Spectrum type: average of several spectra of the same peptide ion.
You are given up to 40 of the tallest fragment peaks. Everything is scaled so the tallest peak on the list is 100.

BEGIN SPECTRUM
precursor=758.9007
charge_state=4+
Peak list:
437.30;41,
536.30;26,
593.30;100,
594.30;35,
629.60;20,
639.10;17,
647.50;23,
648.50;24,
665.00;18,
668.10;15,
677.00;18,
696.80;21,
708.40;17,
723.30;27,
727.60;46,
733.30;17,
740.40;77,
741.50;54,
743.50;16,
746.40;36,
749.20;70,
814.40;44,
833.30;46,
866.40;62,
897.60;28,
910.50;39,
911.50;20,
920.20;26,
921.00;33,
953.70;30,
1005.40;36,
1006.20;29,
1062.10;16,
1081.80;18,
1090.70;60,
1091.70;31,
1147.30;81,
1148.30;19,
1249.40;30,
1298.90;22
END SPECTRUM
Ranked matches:
* NC[+57.0215]LLRPGSPAQVVQC[+57.0215]ISELGIFGVYVR [highly likely, 90%]
PTMs: carbamidomethylation on C2 and carbamidomethylation on C15 | Elemental formula: C134H218N38O38S2 | Theoretical neutral mass: 3031.5736 Da | Intensity explained: 52% | Species: Rattus norvegicus | Order taken from the database: N1-V12, Q14-C15, S17-E18, Y25-R27
Marked peaks: 437.30 -> y3, 536.30 -> y4, 593.30 -> y5, 594.30 -> y5 13C, 647.50 -> b12 2+, 677.00 -> y12 2+, 696.80 -> b13 2+, 723.30 -> y6-NH3, 740.40 -> y6, 897.60 -> b16 2+, 910.50 -> y8, 911.50 -> y8 13C, 920.20 -> y16 2+ or y25 3+, 1005.40 -> b18 2+, 1062.10 -> b19 2+, 1090.70 -> b20 2+, 1147.30 -> b21 2+, 1249.40 -> b23 2+, 1298.90 -> b24 2+

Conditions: Taxonomy: Rattus norvegicus. Fragmentation used: CID. MS2 resolution: low (0.5 m/z tolerance).